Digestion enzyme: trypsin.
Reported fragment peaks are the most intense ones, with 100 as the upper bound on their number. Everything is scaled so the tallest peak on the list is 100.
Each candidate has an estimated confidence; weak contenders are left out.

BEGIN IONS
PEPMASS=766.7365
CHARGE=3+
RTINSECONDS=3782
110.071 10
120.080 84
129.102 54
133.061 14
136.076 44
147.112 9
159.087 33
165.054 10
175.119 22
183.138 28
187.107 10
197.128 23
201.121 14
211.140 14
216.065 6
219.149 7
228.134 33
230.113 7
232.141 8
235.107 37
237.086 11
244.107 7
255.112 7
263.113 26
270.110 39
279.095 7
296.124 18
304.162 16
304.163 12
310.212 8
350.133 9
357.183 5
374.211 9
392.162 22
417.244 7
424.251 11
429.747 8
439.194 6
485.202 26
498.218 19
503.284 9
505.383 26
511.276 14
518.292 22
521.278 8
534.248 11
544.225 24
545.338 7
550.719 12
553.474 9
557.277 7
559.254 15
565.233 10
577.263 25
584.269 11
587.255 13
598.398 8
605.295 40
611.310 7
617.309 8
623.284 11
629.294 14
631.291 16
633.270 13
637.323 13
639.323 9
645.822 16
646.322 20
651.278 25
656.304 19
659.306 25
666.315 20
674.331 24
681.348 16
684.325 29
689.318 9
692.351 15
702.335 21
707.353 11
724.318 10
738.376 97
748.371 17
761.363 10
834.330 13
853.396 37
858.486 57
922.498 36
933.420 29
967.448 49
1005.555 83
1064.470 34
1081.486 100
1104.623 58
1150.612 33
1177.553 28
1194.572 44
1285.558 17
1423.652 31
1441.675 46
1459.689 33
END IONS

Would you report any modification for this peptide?
Nope.

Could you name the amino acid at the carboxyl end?
R, that is, arginine.

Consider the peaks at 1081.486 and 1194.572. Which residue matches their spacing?
A residue mass of 113.084, that of leucine or isoleucine (L/I), matches the observed gap of 113.086.

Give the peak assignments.
F immonium 120.080
Y immonium 136.076
y1 175.119
b2 244.107
y2 304.162
y3 417.244
b7 2+ 429.747
b8 2+ 503.284
y4 518.292
internal-PYLF 521.278
y6 738.376
y7 853.396
b7 858.486
y8 967.448
b8 1005.555
y9-NH3 1064.470
y9 1081.486
b9 1104.623
y10-NH3 1177.553
y10 1194.572

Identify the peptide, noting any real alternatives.
WGLKPYLFVLNNDGYTIER
Match confidence: very strong
Not ruled out: none found